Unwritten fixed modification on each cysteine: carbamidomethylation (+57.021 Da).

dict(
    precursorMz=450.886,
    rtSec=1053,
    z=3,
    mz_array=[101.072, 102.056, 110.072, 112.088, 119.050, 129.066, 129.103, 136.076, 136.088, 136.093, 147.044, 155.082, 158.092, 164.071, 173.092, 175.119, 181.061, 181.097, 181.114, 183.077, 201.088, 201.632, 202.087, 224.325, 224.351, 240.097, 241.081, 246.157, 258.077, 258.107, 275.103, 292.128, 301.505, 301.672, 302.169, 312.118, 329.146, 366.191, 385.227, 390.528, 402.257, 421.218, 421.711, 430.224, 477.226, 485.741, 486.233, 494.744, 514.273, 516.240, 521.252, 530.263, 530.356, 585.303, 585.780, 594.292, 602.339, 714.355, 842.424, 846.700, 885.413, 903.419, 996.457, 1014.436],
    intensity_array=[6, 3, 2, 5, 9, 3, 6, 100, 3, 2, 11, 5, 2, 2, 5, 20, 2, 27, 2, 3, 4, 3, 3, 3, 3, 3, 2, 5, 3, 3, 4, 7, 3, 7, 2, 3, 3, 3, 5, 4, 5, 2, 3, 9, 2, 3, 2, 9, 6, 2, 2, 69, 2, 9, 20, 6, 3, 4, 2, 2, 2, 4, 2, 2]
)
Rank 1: YQAEQEAEARR (near certain)
Modifications: none | Chemical formula: C55H87N19O21 | Calculated mass: 1349.6324 Da | Share of listed intensity explained: 71% | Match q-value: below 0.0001 | Neutral mass: 1349.636 Da | Stretches of unproven order: A7-E8, A9-R10
Identified fragments:
101.07 → imm. Q
102.06 → imm. E
112.09 → imm. R-NH3
136.08 → imm. Y
158.09 → y1-NH3+
173.09 → internal AE-CO
175.12 → y1+
183.08 → internal AE-H2O
201.09 → internal AE
201.63 → y3++
240.10 → internal EQ-H2O
258.11 → internal EQ
275.10 → b2-NH3+
292.13 → b2+
301.67 → y5++
329.15 → internal QAE
366.19 → y6++
385.23 → y3-NH3+
402.26 → y3+
421.22 → y7-H2O++
421.71 → y7-NH3++
430.22 → y7++
485.74 → y8-H2O++
486.23 → y8-NH3++
494.74 → y8++
514.27 → y4-NH3+
521.25 → y9-H2O++
530.26 → y9++
585.78 → y10-NH3++
594.29 → y10++
602.34 → y5+
714.36 → y6-NH3+

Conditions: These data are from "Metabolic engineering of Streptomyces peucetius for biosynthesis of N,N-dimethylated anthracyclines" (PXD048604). Organism of origin: Streptomyces peucetius subsp. caesius. Digest: trypsin. Tandem mass spectra were obtained on Q Exactive HF by means of HCD fragmentation.